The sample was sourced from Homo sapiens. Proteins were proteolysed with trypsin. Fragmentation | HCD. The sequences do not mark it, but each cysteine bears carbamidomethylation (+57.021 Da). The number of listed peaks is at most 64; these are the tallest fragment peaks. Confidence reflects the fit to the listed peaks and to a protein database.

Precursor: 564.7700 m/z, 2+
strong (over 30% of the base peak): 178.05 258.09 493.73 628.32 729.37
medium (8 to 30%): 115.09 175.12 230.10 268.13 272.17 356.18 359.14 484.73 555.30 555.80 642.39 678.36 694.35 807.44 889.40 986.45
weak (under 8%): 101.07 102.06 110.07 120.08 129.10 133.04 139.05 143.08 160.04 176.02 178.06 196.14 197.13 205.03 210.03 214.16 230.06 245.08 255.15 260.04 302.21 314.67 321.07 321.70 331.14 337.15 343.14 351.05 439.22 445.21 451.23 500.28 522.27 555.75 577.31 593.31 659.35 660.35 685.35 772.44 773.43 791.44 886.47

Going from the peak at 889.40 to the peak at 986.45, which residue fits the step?
The gap is 97.05, which matches proline (P), residue mass 97.05.

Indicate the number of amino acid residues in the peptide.
The peptide has 10 residues.

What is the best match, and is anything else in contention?
AAPCTPCVPR (confident)

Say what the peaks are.
y1 at 175.12, y2 at 272.17, y5 at 628.32, y5++ at 314.67, y6 at 729.37, y7 at 889.40, y7++ at 445.21, y8 at 986.45, y8++ at 493.73, b2 at 143.08, y2-NH3 at 255.15, y6-H2O++ at 356.18, y8-H2O++ at 484.73, a2 at 115.09, int. VP at 197.13, int. PC-CO at 230.10, int. PC at 258.09, int. PCT at 359.14, immonium C(cam) at 133.04